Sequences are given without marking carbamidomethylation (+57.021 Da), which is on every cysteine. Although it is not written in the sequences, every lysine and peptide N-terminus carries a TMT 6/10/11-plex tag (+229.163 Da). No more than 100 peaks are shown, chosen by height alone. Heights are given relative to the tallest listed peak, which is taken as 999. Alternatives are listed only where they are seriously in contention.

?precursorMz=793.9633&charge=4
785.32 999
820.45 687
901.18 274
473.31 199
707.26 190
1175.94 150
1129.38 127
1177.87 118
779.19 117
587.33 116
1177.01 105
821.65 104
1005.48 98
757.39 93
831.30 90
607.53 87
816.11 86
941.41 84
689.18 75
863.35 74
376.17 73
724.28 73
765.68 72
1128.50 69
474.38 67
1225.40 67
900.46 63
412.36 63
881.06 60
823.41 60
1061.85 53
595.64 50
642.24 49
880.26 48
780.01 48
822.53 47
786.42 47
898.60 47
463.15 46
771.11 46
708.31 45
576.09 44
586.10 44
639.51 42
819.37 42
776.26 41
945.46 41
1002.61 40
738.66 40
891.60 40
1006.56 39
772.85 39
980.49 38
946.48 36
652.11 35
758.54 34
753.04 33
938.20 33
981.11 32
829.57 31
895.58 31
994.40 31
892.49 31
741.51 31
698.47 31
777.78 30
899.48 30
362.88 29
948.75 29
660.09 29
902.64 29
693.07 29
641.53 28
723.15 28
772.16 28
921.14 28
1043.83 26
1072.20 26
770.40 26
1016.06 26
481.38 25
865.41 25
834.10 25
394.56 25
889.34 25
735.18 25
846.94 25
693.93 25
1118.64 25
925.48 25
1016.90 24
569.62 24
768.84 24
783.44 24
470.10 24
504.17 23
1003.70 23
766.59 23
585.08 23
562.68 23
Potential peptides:
1. GYGTVIPPQASLVFHVLLIDVHNPK (firm, 99%)
PTMs: only the fixed ones; Chemical formula: C144[13C]8H240N34[15N]2O37; Calculated mass: 3171.8214 Da; Precursor error: +0.8 ppm; Explained intensity: 45%; Bond coverage: 10 of 24; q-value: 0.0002; Source protein: Peptidyl-prolyl cis-trans isomerase FKBP10 (FKBP10, Q96AY3); Location: 241-265; Species: Homo sapiens; Order not fixed by the main ion series: G1-I6, P7-Q9, S11-V13, F14-L17, L18-D20
Peaks accounted for: 376.17: y1+, 473.31: y2+, 474.38: y2+ iso1, 587.33: y3+, 607.53: b10++, 707.26: b5+ or b12++, 724.28: y4+, 757.39: y11++ or b13++, 785.32: y19+++, 820.45: b6+, 821.65: b6+ iso1, 823.41: y5+, 831.30: y12++, 1005.48: b17++, 1016.06: y16++, 1175.94: b20++

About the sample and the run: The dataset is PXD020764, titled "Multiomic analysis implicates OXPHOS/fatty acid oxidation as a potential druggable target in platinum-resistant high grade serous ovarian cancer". The sample analysed here came from Homo sapiens. Experimental condition: material: cells; health: high grade serous ovarian cancer; extract: acetyl-lysine peptide enrichment (acetylome); multiplexed conditions: cell line pairs (platinum-sensitive and resistant), carboplatin 8 h, 24 h or vehicle, plus bridge channel. Protein cleavage by trypsin. Run on Orbitrap Fusion, fragmented with CID. Fragment m/z values are accurate only to about 0.5.